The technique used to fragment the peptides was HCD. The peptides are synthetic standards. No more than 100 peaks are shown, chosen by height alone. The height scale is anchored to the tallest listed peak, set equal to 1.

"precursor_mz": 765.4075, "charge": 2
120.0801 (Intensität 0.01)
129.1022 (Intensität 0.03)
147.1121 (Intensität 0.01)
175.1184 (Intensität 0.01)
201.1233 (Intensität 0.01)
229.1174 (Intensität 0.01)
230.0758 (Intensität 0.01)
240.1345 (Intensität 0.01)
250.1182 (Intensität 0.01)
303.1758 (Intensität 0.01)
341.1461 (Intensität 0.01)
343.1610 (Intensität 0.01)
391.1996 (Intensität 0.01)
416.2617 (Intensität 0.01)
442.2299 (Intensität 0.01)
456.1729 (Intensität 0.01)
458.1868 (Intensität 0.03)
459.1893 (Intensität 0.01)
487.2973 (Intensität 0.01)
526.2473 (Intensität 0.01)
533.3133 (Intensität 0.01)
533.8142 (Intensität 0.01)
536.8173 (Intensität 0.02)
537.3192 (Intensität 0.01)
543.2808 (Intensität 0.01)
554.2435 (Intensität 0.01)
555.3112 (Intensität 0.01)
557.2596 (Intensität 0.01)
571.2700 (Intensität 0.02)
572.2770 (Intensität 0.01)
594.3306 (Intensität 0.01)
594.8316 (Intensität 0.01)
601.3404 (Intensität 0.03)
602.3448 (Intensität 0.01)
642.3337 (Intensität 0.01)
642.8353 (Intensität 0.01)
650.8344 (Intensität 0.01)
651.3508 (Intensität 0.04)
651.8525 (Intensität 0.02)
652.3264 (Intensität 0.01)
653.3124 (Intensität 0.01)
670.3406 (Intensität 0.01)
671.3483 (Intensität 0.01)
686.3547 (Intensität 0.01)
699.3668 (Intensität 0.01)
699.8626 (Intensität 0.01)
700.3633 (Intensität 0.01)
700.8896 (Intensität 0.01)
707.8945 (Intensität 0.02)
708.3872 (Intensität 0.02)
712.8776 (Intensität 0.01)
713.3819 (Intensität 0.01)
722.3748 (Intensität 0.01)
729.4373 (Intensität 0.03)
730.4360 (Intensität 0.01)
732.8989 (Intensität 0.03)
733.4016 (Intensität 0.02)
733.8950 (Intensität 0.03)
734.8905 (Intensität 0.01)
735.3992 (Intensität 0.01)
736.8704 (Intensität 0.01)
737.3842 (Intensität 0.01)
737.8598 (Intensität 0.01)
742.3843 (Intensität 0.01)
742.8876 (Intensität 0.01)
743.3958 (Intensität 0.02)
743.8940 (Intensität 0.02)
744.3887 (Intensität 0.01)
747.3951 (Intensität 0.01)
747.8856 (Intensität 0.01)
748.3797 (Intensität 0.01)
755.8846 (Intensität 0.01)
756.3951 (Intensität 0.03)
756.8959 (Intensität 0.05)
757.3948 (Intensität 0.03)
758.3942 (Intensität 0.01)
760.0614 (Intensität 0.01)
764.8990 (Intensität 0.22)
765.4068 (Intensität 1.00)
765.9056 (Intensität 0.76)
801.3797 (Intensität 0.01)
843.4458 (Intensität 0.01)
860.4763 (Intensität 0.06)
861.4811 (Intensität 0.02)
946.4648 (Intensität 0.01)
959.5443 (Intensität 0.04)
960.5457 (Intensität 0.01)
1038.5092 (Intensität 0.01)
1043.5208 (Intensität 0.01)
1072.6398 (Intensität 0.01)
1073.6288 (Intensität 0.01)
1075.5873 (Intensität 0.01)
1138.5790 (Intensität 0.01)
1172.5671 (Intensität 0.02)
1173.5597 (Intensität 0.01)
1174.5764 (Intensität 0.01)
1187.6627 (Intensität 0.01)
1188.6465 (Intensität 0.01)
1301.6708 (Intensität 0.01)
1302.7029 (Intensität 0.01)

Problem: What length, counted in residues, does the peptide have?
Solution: Residues: 13.

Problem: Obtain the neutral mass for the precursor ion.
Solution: 1528.800 Da, where the mass equals 2 times (m/z − 1.00728).

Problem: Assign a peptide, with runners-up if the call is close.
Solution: DLNDLVMKNALQR
Confidence: confident

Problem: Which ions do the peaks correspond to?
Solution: 175.1184 [y1]; 303.1758 [y2]; 416.2617 [y3]; 487.2973 [y4]; 601.3404 [y5]; 729.4373 [y6]; 860.4763 [y7]; 959.5443 [y8]; 536.8173 [y9^2+]; 1187.6627 [y10]; 594.3306 [y10^2+]; 651.3508 [y11^2+]; 707.8945 [y12^2+]; 229.1174 [b2]; 343.1610 [b3]; 458.1868 [b4]; 571.2700 [b5]; 670.3406 [b6]; 801.3797 [b7]; 1043.5208 [b9]; 843.4458 [y7-NH3]; 554.2435 [b5-NH3]; 652.3264 [b6-H2O]; 653.3124 [b6-NH3]; 201.1233 [a2]; 756.3951 [parent-H2O^2+]; 756.8959 [parent-NH3^2+]; 765.4068 [parent^2+]; 230.0758 [internal ND]; 442.2299 [internal NDLV]; 459.1893 [b4 M+1]; 537.3192 [y9^2+ M+1]; 572.2770 [b5 M+1]; 594.8316 [y10^2+ M+1]; 602.3448 [y5 M+1]; 651.8525 [y11^2+ M+1]; 671.3483 [b6 M+1]; 730.4360 [y6 M+1]; 757.3948 [parent-NH3^2+ M+1]; 765.9056 [parent^2+ M+1]; 861.4811 [y7 M+1]; 960.5457 [y8 M+1]

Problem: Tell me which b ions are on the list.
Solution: b2, b3, b4, b5, b6, b7 and b9.

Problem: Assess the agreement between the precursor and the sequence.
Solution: The theoretical m/z is 765.4089, which gives an error of -1.8 ppm.

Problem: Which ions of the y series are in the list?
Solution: y1, y2, y3, y4, y5, y6, y7, y8, y9, y10, y11 and y12.

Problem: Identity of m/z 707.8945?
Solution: The peak at m/z 707.8945 is assigned to y12^2+, which represents the last 12 residues (LNDLVMKNALQR), charge 2+.